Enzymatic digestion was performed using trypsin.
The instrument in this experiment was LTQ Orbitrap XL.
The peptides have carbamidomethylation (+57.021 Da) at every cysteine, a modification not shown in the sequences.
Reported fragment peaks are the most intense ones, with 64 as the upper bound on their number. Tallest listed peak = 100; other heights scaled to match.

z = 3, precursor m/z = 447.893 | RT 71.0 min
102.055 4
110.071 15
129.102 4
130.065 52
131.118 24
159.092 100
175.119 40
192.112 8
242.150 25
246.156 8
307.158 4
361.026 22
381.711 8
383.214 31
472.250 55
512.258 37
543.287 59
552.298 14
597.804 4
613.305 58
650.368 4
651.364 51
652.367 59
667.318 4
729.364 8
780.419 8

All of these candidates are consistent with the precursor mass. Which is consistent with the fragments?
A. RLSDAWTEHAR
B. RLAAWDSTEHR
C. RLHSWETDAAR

Choose A, RLSDAWTEHAR.

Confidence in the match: very high
Identified fragments: 175.119 y1+, 246.156 y2+, 383.214 y3+, 192.112 y3++, 512.258 y4+, 613.305 y5+, 307.158 y5++, 472.250 b4+, 543.287 b5+, 729.364 b6+, 102.055 imm E, 110.071 imm H, 159.092 imm W